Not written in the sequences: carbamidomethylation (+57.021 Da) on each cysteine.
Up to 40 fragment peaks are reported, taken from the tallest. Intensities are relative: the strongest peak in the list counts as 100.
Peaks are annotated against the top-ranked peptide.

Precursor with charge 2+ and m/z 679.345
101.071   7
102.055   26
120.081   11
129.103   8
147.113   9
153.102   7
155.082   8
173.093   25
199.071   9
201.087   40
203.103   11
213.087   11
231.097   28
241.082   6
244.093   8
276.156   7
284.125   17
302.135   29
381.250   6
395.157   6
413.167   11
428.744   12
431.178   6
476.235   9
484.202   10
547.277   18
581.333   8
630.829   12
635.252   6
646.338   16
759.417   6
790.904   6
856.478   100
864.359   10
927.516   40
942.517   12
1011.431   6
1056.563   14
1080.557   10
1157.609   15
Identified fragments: 147.113 = y1 +K | 276.156 = y2 +E | 476.235 = y4 +AE | 547.277 = y5 +A | 646.338 = y6 +V | 759.417 = y7 +L | 856.478 = y8 +P | 428.744 = y8++ | 927.516 = y9 +A | 1056.563 = y10 +E | 1157.609 = y11 +T | 201.087 = b2 +AE | 302.135 = b3 +T | 431.178 = b4 +E | 129.103 = y1-H2O | 284.125 = b3-H2O | 413.167 = b4-H2O | 484.202 = b5-H2O | 173.093 = a2 | 203.103 = internal ET-CO | 213.087 = internal ET-H2O | 231.097 = internal ET | 381.250 = internal APLV | 581.333 = internal PLVAAE | 102.055 = Imm-E
Putative IDs:
1) AETEAPLVAAEEK, probability 99%
Share of listed intensity explained: 79%
Bonds covered: 10 of 12
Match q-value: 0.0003
Source protein: PR domain zinc finger protein 15 (PRDM15, A0A8V0Y7A8)
Location: 315-327
Measured neutral mass: 1356.675 Da

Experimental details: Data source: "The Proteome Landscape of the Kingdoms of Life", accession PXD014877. The sample: organism: Gallus gallus; fraction: high-pH fraction 7. The proteins were cleaved with trypsin. Run on Q Exactive, fragmented with HCD.